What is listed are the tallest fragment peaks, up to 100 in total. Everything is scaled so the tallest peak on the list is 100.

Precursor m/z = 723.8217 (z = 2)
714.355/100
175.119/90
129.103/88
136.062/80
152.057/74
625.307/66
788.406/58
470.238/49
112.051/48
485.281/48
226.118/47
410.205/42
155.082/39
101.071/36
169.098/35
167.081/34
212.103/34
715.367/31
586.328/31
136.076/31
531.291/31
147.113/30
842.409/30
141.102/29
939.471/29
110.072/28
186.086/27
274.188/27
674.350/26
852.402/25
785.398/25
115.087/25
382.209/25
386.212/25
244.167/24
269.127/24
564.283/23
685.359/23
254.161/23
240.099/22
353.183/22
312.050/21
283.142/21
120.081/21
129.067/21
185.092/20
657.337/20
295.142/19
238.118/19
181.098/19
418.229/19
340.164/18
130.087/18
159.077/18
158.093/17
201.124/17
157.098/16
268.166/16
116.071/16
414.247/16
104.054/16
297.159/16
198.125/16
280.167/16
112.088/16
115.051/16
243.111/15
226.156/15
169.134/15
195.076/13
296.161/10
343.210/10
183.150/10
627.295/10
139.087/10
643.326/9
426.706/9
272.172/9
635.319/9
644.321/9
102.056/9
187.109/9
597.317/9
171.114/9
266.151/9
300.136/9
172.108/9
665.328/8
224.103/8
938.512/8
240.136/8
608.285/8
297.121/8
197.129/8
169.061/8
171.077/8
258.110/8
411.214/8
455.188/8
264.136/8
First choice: [-17.0265]-QAIGGPGAGGDAAS[+79.9663]VR (almost certain, 99%)
Elemental formula: C56H92N19O24P
Theoretical neutral mass: 1445.6300 Da
Species: Neurospora crassa
Observed mass: 1445.629 Da
Order not shown by the fragments: Q1-I3, P6-G7, G9-S14
Peak identities:
101.071: immonium Q
112.088: immonium R-17
155.082: a2
158.093: y1-17
175.119: y1
186.086: int GAG
212.103: int GGP
226.118: int PGA
243.111: int GAGG
258.110: int DAA
268.166: a3
269.127: int GGPG
274.188: y2
283.142: int GPGA
296.161: b3
340.164: int PGAGG
343.210: y3-98
353.183: b4
382.209: a5
410.205: b5
414.247: y4-98
455.188: int PGAGGD
470.238: y11-98(2+)
485.281: y5-98
564.283: b7
635.319: b8
657.337: y7-98
714.355: y8-98
785.398: y9-98
842.409: y10-98
939.471: y11-98

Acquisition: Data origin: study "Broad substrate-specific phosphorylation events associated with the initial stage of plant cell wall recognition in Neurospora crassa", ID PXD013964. Origin (species): Neurospora crassa. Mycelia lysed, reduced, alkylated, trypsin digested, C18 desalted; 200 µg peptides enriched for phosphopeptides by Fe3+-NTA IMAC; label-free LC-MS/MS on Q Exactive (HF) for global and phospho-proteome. Peptides were generated by digestion with trypsin.